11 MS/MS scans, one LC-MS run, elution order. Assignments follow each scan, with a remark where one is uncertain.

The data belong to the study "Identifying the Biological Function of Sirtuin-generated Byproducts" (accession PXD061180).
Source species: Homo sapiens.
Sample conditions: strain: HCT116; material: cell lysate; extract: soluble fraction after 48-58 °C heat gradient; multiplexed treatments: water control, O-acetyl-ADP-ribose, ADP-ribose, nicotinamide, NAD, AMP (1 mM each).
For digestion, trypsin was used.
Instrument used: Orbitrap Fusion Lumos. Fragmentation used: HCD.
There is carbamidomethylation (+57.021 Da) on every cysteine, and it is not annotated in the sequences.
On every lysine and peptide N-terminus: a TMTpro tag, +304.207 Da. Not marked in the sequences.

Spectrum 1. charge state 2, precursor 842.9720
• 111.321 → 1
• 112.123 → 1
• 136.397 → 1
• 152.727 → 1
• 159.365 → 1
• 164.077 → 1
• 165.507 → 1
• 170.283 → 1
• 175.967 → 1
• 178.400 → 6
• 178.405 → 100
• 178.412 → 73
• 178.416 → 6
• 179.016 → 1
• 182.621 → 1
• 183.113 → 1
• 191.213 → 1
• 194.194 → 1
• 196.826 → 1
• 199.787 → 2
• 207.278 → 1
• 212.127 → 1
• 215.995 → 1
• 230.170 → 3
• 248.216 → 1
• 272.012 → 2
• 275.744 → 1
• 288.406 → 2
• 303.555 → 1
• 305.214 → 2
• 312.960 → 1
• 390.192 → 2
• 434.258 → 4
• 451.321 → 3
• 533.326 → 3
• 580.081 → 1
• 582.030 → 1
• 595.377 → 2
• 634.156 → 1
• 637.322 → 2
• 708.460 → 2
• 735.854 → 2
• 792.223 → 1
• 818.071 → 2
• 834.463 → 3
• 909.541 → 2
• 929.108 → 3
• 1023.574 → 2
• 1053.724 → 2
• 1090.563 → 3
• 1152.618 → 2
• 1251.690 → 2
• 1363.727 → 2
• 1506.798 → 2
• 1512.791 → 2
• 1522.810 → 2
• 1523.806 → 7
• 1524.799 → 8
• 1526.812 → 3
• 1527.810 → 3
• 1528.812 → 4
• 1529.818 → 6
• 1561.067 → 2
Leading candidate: EVENGGSLGSK
Confidence: 90%
Also possible: none found
Elemental formula: C59[13C]14H123N15[15N]4O25 | Intensity explained: 9% | Order not fixed by the main ion series: G5-S7, G9-S10
Marked peaks: y(1) 451.32; y(3) 595.38; y(4) 708.46; y(7) 909.54; y(8) 1023.57; y(9) 1152.62; y(10) 1251.69; b(1) 434.26; b(2) 533.33; b(8) 1090.56; prec-17^2 834.46; cleaved tag 305.21

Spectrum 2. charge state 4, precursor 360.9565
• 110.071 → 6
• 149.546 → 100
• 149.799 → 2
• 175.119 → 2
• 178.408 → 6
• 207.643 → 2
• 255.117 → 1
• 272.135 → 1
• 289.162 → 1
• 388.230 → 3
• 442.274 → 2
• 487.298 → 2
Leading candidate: HLFDHVVNR
Confidence: 90%
Also possible: none found
Elemental formula: C59[13C]7H102N18[15N]2O16 | Intensity explained: 13% | Order not fixed by the main ion series: L2-H5
Marked peaks: y(1) 175.12; y(2) 289.16; y(3) 388.23; y(4) 487.30; b(1) 442.27; y(2)-17 272.14; imm(H) 110.07

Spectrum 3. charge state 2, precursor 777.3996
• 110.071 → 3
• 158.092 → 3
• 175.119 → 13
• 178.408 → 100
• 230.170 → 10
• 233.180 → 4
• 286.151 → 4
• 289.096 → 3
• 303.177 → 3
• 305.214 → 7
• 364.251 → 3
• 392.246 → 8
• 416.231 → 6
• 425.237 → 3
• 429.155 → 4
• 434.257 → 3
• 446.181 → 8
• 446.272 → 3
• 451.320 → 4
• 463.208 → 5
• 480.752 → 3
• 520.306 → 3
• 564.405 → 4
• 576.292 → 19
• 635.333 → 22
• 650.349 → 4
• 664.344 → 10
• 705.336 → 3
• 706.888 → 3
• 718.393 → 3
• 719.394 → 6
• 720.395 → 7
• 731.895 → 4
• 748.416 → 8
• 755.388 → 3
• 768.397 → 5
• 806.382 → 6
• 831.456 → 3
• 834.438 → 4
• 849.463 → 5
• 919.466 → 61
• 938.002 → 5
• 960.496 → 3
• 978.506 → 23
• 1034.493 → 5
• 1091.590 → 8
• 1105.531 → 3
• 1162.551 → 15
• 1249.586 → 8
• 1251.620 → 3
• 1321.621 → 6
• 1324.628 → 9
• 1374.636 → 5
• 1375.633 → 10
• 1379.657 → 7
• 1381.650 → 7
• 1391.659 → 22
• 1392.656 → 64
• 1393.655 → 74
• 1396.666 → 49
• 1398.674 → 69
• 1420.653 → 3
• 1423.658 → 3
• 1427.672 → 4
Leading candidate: SGADLTEICQR
Confidence: 99%
Also possible: none found
Elemental formula: C57[13C]7H109N17[15N]2O23S | Intensity explained: 32% | Order not fixed by the main ion series: none
Marked peaks: y(1) 175.12; y(2) 303.18; y(3) 463.21; y(4) 576.29; y(5) 705.34; y(6) 806.38; y(7) 919.47; y(8) 1034.49; y(9) 1105.53; y(10) 1162.55; b(1) 392.25; b(3) 520.31; b(4) 635.33; b(5) 748.42; b(6) 849.46; b(7) 978.51; b(8) 1091.59; b(9) 1251.62; y(1)-17 158.09; y(2)-17 286.15; y(3)-17 446.18; b(6)-18 831.46; b(7)-18 960.50; a(1) 364.25; prec-18^2 768.40; cleaved tag 305.21

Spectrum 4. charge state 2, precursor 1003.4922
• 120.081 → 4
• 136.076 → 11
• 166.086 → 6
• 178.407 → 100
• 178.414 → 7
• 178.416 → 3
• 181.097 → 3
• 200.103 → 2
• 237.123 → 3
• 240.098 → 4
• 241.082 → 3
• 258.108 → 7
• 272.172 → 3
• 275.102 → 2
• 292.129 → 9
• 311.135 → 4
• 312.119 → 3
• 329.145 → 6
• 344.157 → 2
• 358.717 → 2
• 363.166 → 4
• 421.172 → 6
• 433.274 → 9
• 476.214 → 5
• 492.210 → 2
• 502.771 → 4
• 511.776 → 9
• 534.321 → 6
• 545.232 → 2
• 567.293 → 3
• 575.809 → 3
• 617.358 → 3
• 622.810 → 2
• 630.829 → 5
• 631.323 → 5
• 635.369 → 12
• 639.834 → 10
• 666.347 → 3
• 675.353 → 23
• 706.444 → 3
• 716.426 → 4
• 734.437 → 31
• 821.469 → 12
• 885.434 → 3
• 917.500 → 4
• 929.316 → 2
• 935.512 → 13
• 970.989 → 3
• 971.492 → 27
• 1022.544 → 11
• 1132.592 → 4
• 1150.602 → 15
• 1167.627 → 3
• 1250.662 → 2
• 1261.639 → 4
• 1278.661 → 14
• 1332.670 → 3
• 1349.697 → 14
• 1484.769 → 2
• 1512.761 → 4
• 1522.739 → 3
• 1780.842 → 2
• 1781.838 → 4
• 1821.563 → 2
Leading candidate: QTTVSNSQQAYQEAF
Confidence: 99%
Also possible: none found
Elemental formula: C80[13C]7H133N21[15N]2O31 | Intensity explained: 46% | Order not fixed by the main ion series: Q12-E13
Marked peaks: y(1) 166.09; y(2) 237.12; b(1) 433.27; b(2) 534.32; b(3) 635.37; b(4) 734.44; b(5) 821.47; b(6) 935.51; b(7) 1022.54; b(8) 1150.60; b(9) 1278.66; b(10) 1349.70; b(11) 1512.76; y(4)-18 476.21; b(3)-18 617.36; b(4)-18 716.43; b(6)-18 917.50; b(8)-18 1132.59; b(9)-17 1261.64; b(10)-17 1332.67; a(4) 706.44; a(9) 1250.66; a(11) 1484.77; internal QEA-18 311.14; internal QEA 329.15; internal SQQ 344.16; internal QAY 363.17; internal YQE 421.17; internal AYQE 492.21; imm(F) 120.08; imm(Y) 136.08

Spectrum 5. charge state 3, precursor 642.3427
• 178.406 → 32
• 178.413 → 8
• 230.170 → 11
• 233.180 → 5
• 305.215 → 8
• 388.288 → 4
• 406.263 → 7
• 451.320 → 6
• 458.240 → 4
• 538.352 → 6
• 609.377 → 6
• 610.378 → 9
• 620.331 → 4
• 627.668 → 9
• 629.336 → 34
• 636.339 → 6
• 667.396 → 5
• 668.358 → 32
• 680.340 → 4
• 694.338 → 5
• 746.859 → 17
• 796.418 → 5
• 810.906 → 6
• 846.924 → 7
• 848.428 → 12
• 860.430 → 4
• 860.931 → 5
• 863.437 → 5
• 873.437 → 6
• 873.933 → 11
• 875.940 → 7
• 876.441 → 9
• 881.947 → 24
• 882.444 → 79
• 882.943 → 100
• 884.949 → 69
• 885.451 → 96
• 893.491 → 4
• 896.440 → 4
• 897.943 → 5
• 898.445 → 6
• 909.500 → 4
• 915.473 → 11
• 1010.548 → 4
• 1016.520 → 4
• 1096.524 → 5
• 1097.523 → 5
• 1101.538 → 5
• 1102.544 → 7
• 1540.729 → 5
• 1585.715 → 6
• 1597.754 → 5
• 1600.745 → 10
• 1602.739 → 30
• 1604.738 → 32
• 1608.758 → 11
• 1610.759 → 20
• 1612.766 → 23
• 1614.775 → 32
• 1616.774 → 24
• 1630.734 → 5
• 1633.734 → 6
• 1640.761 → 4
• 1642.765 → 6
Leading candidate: TFDQLTPEESK, carrying a sodium ion in place of a proton (+21.982 Da) at an undetermined site
Confidence: 40%
Also possible: none of these (60%)
Marked peaks: y(1) 451.32; y(2) 538.35; y(3) 667.40; y(5) 915.47; y(5)^2 458.24; y(6) 1016.52; y(8)^2 629.34; b(1) 406.26; b(3) 668.36; b(4) 796.42; b(5) 909.50; b(6) 1010.55; y(5)-17 898.45; y(8)-18^2 620.33; prec-18^3 636.34; cleaved tag 305.22

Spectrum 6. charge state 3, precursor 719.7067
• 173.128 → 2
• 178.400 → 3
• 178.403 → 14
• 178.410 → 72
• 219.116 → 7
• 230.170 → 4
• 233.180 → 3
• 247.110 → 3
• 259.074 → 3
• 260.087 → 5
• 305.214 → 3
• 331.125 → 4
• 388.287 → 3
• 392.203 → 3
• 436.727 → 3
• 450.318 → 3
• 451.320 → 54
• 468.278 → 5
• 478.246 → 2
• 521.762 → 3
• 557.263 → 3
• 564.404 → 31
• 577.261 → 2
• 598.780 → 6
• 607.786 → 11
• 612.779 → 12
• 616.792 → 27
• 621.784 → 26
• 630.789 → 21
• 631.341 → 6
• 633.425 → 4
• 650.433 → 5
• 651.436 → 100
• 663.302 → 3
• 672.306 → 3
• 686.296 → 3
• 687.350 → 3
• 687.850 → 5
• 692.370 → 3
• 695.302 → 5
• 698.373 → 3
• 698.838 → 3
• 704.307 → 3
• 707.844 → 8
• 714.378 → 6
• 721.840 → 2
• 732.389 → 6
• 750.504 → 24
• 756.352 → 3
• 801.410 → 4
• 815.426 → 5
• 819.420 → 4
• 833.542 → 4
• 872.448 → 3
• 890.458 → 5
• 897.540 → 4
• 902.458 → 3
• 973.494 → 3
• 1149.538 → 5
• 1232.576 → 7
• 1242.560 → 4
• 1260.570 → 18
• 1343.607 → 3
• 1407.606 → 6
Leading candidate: no confident match

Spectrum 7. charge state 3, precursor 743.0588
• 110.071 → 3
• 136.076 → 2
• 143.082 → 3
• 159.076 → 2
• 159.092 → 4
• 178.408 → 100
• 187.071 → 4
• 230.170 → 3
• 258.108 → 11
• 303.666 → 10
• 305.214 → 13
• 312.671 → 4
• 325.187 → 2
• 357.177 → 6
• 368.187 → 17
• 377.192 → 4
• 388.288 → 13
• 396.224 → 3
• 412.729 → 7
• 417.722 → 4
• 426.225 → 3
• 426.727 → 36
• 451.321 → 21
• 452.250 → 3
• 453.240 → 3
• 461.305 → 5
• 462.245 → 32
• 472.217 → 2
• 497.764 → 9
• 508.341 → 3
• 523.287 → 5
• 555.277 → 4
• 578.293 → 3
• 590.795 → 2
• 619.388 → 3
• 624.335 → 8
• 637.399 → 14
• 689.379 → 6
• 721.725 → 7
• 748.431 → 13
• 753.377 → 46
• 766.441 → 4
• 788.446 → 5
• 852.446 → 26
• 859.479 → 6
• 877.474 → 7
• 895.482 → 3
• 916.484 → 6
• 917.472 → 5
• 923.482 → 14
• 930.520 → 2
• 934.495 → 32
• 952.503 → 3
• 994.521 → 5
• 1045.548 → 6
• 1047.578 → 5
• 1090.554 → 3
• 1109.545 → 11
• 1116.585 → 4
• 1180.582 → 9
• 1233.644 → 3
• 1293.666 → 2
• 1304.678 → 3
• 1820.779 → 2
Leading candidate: none found

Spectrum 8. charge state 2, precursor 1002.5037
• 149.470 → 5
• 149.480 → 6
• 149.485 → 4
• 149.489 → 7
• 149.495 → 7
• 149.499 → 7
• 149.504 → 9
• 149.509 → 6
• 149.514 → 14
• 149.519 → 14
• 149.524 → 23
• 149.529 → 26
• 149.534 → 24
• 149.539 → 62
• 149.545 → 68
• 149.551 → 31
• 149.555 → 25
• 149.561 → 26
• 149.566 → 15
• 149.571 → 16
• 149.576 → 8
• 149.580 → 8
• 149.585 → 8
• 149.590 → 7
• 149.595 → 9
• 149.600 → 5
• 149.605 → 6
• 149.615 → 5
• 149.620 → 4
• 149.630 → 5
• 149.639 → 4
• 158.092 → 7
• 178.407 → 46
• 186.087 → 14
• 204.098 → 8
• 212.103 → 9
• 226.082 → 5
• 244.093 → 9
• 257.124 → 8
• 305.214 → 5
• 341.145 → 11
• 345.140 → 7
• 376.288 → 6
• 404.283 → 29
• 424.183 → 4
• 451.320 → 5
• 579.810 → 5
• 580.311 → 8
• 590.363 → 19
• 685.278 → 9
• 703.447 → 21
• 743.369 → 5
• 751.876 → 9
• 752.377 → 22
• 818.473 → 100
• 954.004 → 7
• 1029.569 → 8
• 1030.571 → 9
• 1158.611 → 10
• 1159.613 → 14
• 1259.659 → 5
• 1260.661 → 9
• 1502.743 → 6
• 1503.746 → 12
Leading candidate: VWLDPNETNEIANAN
Confidence: 99%
Also possible: none found
Elemental formula: C81[13C]7H135N21[15N]2O30 | Intensity explained: 32% | Order not fixed by the main ion series: P5-N6, N9-E10, I11-N13, A14-N15
Marked peaks: y(2) 204.10; b(1) 404.28; b(2) 590.36; b(3) 703.45; b(4) 818.47; b(6) 1029.57; b(7) 1158.61; b(8) 1259.66; b(10) 1502.74; y(2)-18 186.09; a(1) 376.29; internal ANA 257.12; internal PNE 341.15; internal NET 345.14; internal PNETNE 685.28; cleaved tag 305.21; b(6) iso1 1030.57; b(7) iso1 1159.61

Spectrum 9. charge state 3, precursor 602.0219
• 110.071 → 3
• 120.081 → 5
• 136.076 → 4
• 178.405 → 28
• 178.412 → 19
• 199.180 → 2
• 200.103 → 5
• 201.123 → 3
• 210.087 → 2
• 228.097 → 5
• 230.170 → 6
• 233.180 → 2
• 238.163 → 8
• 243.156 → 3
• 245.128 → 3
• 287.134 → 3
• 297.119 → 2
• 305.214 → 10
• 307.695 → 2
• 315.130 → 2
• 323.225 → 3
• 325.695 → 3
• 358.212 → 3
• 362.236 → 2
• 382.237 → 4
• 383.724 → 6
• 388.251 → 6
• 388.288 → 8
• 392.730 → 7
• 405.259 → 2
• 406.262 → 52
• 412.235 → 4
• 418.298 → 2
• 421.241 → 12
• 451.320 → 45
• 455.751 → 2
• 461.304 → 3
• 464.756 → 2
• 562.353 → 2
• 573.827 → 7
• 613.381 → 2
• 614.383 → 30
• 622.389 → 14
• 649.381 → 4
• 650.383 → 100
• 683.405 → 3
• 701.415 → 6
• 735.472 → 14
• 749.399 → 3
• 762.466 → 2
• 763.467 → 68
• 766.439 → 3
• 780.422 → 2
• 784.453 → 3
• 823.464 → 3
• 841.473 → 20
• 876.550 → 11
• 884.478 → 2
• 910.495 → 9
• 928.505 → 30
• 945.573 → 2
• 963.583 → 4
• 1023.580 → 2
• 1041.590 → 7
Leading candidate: TPFLLSGT[-18.0106]SYK
Confidence: 85%
Also possible: none of these (15%)
Elemental formula: C73[13C]14H136N14[15N]4O22 | Intensity explained: 79% | Order not fixed by the main ion series: P2-F3
Marked peaks: y(1) 451.32; y(2) 614.38; y(2)^2 307.70; y(3) 701.42; y(4) 784.45; y(4)^2 392.73; y(5) 841.47; y(5)^2 421.24; y(6) 928.51; y(6)^2 464.76; y(7) 1041.59; b(1) 406.26; b(3) 650.38; b(4) 763.47; b(5) 876.55; b(6) 963.58; y(3)-18 683.41; y(4)-18 766.44; y(4)-18^2 383.72; y(5)-18 823.46; y(5)-18^2 412.24; y(6)-18 910.50; y(6)-18^2 455.75; y(7)-18 1023.58; b(6)-18 945.57; a(3) 622.39; a(4) 735.47; internal LS 201.12; internal SGT[-18.0106]-18 210.09; internal SGT[-18.0106] 228.10; internal PF 245.13; internal SGT[-18.0106]S 315.13; internal PFL 358.21; imm(F) 120.08; imm(Y) 136.08; cleaved tag 305.21

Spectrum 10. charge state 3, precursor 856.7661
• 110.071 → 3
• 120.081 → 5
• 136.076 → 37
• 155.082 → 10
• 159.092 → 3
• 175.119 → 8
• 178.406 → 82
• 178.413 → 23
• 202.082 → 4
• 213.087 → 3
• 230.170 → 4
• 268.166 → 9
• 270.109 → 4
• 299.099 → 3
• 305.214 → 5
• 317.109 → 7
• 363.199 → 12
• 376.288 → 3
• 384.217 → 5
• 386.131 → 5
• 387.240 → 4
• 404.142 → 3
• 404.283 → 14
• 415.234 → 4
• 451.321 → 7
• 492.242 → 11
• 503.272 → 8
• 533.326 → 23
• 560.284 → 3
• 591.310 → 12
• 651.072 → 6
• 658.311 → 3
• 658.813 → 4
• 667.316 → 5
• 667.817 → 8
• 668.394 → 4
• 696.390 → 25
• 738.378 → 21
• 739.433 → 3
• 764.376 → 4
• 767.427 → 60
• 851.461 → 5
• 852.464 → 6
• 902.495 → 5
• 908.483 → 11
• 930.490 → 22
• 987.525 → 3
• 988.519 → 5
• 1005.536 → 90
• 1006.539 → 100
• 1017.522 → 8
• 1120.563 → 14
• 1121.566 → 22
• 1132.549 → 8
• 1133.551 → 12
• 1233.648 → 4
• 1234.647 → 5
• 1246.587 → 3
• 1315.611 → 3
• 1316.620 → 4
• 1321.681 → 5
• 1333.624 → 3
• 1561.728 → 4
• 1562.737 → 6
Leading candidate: VEYAYSDNSLDPGLFVESTR via the M+2 peak
Confidence: 99%
Also possible: none found
Elemental formula: C108[13C]7H173N25[15N]2O39 | Intensity explained: 79% | Order not fixed by the main ion series: S18-T19
Marked peaks: y(1) 175.12; y(3) 363.20; y(4) 492.24; y(5) 591.31; y(6) 738.38; y(7) 851.46; y(8) 908.48; y(9) 1005.54; y(9)^2 503.27; y(10) 1120.56; y(11) 1233.65; b(1) 404.28; b(2) 533.33; b(3) 696.39; b(4) 767.43; b(5) 930.49; b(6) 1017.52; b(7) 1132.55; b(8) 1246.59; b(9) 1333.62; b(11) 1561.73; y(9)-18 987.53; y(9)-17 988.52; b(9)-18 1315.61; a(1) 376.29; a(3) 668.39; a(4) 739.43; a(5) 902.50; internal PG 155.08; internal NS 202.08; internal DP 213.09; internal PGL 268.17; internal DPG 270.11; internal SDN-18 299.10; internal SDN 317.11; internal SDNS 404.14; internal PGLF 415.23; imm(F) 120.08; imm(Y) 136.08; cleaved tag 305.21; y(7) iso1 852.46; y(9) iso1 1006.54; y(10) iso1 1121.57; b(7) iso1 1133.55; y(11) iso1 1234.65; b(9)-18 iso1 1316.62; b(11) iso1 1562.74

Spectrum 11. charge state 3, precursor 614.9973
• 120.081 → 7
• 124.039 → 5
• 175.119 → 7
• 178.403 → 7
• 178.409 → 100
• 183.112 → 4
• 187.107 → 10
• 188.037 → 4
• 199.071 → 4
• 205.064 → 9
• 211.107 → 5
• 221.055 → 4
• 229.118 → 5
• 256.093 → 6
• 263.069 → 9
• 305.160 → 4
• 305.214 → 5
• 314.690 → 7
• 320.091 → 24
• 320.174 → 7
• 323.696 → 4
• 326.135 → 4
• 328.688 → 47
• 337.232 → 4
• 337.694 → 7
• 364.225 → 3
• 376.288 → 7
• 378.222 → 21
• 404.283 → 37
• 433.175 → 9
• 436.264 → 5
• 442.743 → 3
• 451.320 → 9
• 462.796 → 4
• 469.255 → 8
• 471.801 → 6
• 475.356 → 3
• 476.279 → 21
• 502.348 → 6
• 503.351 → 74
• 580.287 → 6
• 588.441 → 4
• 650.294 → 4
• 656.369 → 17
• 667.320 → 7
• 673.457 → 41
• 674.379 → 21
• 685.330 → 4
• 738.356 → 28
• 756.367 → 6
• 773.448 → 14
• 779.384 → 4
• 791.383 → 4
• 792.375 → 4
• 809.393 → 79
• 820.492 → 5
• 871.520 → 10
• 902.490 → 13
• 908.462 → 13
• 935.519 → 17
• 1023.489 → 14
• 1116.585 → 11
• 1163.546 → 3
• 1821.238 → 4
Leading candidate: unknown